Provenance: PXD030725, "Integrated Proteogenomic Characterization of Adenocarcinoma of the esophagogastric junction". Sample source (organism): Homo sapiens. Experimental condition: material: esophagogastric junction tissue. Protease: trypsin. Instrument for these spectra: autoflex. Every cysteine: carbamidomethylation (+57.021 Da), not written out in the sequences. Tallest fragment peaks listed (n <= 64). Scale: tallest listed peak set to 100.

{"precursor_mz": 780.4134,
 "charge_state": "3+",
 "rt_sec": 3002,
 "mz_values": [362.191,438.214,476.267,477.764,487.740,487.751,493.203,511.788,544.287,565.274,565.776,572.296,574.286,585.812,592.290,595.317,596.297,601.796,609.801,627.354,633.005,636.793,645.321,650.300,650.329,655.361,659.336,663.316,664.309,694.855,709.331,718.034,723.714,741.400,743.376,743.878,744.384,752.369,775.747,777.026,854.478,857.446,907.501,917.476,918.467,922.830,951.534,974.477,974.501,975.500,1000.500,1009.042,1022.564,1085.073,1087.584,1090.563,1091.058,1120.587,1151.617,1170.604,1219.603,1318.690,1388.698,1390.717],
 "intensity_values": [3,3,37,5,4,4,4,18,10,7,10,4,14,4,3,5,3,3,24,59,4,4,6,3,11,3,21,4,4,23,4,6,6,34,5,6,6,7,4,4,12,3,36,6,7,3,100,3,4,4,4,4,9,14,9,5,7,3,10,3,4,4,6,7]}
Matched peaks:
mz,ion
627.354,y5
741.400,y6 +N
854.478,y7 +L
951.534,y8 +P
476.267,y8^2
1022.564,y9 +A
511.788,y9^2
1151.617,y10 +E
907.501,y16^2
1085.073,y19^2 +PEE
723.714,y19^3
1120.587,y20^2 +A
663.316,b6
974.501,b9 +PTL
487.751,b9^2
1087.584,b10 +L
544.287,b10^2
659.336,b12^2 +TE
1388.698,b13 +A
694.855,b13^2
743.376,b14^2 +P
1170.604,b11-18
585.812,b11-18^2
650.329,b12-18^2
493.203,internal PEEH
655.361,internal PTLLTE
743.878,b14^2+i
744.384,b14^2+2i
975.500,b9+i
Candidate: VAPEEHPTLLTEAPLNPK[Acetyl]ANR, 0.90
Theoretical neutral mass: 2338.2281 Da
Explained intensity: 71%
Bonds covered: 12 of 20
Observed mass: 2338.218 Da
Residues the ladder does not order: P3-E5, P7-L9, P17-R21